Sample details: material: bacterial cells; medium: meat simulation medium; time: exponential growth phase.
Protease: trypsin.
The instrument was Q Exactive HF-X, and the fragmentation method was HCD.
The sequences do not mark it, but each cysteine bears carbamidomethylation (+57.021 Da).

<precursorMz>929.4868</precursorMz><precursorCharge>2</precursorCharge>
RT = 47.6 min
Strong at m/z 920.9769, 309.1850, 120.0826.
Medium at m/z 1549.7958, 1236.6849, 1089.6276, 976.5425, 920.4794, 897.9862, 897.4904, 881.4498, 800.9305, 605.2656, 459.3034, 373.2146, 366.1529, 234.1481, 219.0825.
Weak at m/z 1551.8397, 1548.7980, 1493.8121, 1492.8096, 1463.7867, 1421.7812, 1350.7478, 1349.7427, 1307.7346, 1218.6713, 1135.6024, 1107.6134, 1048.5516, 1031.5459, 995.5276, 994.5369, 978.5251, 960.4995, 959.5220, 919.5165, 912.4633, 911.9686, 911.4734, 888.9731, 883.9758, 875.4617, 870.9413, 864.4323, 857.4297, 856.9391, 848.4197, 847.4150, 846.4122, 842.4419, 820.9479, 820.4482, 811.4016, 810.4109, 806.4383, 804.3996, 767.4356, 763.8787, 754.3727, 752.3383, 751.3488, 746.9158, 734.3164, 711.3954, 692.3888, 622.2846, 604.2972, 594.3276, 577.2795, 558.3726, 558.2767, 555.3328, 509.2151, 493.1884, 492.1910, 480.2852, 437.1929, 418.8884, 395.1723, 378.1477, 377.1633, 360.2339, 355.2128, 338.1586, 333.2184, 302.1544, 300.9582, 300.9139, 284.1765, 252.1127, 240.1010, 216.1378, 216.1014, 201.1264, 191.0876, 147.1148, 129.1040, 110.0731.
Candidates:
  QEHNIELIASENFVSK [99%]
Molecular formula: C81H128N22O28
Theoretical neutral mass: 1856.9268 Da
Error: +17.3 ppm
Share of listed intensity explained: 46%
Bond coverage: 14 of 15
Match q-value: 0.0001
Order taken from the database: Q1-E2
Fragment ions:
147.1148	y1
234.1481	y2
333.2184	y3
480.2852	y4
594.3276	y5
810.4109	y7
881.4498	y8
994.5369	y9
1107.6134	y10
1236.6849	y11
1349.7427	y12
1463.7867	y13
800.9305	y14++
395.1723	b3
509.2151	b4
751.3488	b6
864.4323	b7
1048.5516	b9
1135.6024	b10
129.1040	y1-H2O
216.1378	y2-H2O
1089.6276	y10-H2O
1218.6713	y11-H2O
856.9391	y15-NH3++
240.1010	b2-H2O
377.1633	b3-H2O
378.1477	b3-NH3
492.1910	b4-NH3
604.2972	b5-H2O
605.2656	b5-NH3
734.3164	b6-NH3
846.4122	b7-H2O
959.5220	b8-H2O
960.4995	b8-NH3
1031.5459	b9-NH3
754.3727	b13-H2O++
804.3996	b14-NH3++
847.4150	b15-H2O++
920.4794	prec-H2O++
920.9769	prec-NH3++
110.0731	Imm-H
120.0826	Imm-F
1350.7478	y12 iso1